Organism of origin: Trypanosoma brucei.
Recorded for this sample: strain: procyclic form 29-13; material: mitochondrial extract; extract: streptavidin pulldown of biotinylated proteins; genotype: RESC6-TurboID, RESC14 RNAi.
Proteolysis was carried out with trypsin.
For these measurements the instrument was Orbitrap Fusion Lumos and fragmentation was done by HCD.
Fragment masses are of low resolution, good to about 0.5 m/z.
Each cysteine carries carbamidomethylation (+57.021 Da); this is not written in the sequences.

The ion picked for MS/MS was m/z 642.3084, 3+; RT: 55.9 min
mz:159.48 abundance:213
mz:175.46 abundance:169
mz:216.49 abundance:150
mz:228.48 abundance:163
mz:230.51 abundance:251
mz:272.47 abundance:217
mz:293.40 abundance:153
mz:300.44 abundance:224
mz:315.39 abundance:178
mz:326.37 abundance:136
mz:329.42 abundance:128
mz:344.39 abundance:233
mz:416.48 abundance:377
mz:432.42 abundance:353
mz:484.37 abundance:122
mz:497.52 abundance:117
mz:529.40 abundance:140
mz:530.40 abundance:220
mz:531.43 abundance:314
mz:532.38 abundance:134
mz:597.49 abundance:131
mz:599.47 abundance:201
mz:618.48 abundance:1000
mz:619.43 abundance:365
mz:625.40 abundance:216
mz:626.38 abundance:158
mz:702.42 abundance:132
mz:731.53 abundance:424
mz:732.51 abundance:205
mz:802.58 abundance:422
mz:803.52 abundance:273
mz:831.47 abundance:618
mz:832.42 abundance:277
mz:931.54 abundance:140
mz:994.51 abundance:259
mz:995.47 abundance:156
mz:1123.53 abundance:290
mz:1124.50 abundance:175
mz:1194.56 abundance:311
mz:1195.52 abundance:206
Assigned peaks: 432.42 y3, 531.43 y4, 618.48 y5, 731.53 y6, 802.58 y7, 931.54 y8, 702.42 b6, 831.47 b7, 416.48 b7++, 994.51 b8, 1123.53 b9, 1194.56 b10, 532.38 y4 M+1, 619.43 y5 M+1, 732.51 y6 M+1, 803.52 y7 M+1, 832.42 b7 M+1, 995.47 b8 M+1, 1124.50 b9 M+1, 1195.52 b10 M+1
Assignment: SDERDVEYEALSVWAR, 0.99
Formula: C83H125N23O30
Calculated mass: 1923.8963 Da
Error: +3.7 ppm
Intensity explained: 65%
Cleavages seen: 8 of 15
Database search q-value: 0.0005
Protein's organism: Trypanosoma brucei
Observed mass: 1923.903 Da